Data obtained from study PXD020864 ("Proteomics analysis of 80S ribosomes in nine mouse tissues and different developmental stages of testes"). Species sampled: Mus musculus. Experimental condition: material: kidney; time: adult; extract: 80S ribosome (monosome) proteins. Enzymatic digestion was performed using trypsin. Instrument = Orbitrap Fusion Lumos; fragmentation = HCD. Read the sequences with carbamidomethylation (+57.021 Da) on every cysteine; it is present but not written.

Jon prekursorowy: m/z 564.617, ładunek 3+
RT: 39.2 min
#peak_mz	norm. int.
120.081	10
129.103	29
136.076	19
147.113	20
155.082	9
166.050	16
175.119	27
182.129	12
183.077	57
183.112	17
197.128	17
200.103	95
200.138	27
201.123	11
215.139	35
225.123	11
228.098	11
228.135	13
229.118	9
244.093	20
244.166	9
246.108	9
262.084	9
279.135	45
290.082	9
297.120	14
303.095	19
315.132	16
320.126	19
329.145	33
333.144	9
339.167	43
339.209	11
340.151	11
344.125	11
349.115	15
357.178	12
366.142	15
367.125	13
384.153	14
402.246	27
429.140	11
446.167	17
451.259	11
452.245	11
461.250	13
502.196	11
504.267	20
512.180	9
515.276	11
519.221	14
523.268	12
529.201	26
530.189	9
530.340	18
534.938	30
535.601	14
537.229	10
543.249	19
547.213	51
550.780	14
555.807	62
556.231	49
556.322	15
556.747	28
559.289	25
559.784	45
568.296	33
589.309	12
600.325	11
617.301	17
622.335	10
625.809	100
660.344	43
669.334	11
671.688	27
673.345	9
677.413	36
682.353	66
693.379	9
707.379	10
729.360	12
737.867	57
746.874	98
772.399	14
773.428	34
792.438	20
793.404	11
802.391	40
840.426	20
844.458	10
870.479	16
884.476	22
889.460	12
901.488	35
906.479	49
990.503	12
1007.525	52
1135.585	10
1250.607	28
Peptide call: AQEIDQTNDFKNLR - near certain, 99%
Matched intensity: 46% | Backbone bonds with an ion: 11 of 13 | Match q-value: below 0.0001 | Source protein: Isovaleryl-CoA dehydrogenase, mitochondrial (Ivd, Q9JHI5) | Residues: 66-79 | Taxon: Mus musculus | Observed mass: 1690.829 Da
Labelled peaks:
y10 2+ 625.81
y12 2+ 746.87
b2 200.10
y11 2+ 682.35
y12-H2O 2+ 737.87
b2-NH3 183.08
y8 1007.53
y7 906.48
y9-NH3 2+ 559.78
y13-NH3 2+ 802.39
y5 677.41
b3 329.15
y9 2+ 568.30
y10 1250.61
y1 175.12
y3 402.25
y9-H2O 2+ 559.29
y8 2+ 504.27
y6 792.44
internal-DQ 244.09
y4 530.34
y10-NH3 2+ 617.30
y7-NH3 889.46
internal-IDQ 357.18
y8-NH3 990.50
internal-ID-CO 201.12
y5 2+ 339.21
y9 1135.59
imm F 120.08
internal-ID 229.12
y11-H2O 2+ 673.35
Looks chimeric with: QVQLAQWQK (2+, m/z 564.81): y1 147.11, b2 228.14, y3 461.25, y4 589.31, y5 660.34, y6 773.43, y7 901.49